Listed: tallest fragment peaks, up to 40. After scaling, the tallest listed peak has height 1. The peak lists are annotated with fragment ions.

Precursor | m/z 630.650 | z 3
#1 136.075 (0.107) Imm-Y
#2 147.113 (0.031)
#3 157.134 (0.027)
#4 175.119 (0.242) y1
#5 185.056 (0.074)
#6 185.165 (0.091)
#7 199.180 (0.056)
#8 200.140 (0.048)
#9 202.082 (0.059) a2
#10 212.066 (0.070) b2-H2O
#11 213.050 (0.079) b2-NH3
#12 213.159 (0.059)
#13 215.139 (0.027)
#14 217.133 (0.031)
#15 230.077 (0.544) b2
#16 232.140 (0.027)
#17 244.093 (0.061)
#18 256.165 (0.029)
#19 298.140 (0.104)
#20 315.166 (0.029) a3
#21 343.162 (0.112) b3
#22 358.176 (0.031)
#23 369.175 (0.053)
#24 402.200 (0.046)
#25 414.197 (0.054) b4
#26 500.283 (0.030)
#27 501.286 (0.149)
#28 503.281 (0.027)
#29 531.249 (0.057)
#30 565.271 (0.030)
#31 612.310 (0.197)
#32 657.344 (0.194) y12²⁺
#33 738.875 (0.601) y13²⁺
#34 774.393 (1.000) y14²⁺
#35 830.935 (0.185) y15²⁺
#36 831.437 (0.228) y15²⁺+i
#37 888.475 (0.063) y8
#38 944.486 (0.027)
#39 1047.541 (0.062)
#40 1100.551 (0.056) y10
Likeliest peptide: DNIAYGRPDASEAEILR [0.90]
Modifications: none | Chemical formula: C80H128N24O29 | Monoisotopic mass: 1888.9279 Da | Matched intensity: 72% | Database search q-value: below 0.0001 | From protein: ABC transporter related protein (Pden_0739, A1B007) | Position in protein: 458-474 | Species: Paracoccus denitrificans | Order not shown by the fragments: D1-N2, G6-R7, P8-D9, A10-L16

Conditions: The material is from Paracoccus denitrificans SD1. Recorded for this sample: material: cells. The proteins underwent trypsin digestion. Fragment spectra were generated by HCD and measured on Orbitrap Exploris 480.